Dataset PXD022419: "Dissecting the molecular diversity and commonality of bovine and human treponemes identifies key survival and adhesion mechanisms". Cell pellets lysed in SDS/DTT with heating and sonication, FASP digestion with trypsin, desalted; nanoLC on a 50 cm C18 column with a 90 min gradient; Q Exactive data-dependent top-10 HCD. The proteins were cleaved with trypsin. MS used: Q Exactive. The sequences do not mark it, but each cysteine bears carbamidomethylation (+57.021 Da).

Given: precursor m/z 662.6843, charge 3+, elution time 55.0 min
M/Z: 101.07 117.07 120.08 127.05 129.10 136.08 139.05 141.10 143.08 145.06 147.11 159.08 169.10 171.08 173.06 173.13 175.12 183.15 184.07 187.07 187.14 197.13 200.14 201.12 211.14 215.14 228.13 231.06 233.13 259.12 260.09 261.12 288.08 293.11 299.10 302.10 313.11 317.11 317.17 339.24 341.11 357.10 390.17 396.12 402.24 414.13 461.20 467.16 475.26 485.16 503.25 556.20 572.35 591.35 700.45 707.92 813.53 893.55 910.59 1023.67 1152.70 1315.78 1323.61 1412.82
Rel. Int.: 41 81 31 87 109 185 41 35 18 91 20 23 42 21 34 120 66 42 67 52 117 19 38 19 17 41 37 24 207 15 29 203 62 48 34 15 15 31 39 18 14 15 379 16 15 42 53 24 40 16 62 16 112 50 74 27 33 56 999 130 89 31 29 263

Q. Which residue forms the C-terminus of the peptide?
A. R (arginine).

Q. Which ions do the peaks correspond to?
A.
101.07: imm. Q
117.07: a2+
127.05: b2-H2O+
136.08: imm. Y
141.10: int AP-CO
143.08: int AA
145.06: b2+
159.08: int DA-CO
169.10: int AP
173.06: int GD
175.12: y1+
183.15: int IP-CO
184.07: b3-H2O+
187.07: int DA
200.14: int VQ-CO
211.14: int IP
228.13: int VQ
231.06: int DD
233.13: int PY-CO
260.09: int SGD
261.12: int PY
288.08: int GDD
293.11: int YE
299.10: b4-H2O+
302.10: int DDA
317.11: b4+
339.24: int PLK
390.17: int PYE
402.24: y3+
414.13: b5-H2O+
461.20: int APYE
485.16: b6-H2O+
503.25: int PYEI
556.20: b7-H2O+
572.35: y5+
700.45: y6+
813.53: y7+
893.55: y8-NH3+
910.59: y8+
1023.67: y9+
1152.70: y10+
1315.78: y11+
1412.82: y12+

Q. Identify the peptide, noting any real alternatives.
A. GSGDDAAPYEIPLKGIVQR 99%

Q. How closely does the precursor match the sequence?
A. The expected m/z is 662.6812, making the error +4.7 ppm.

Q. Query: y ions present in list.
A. y1, y3, y5, y6, y7, y8, y9, y10, y11 and y12.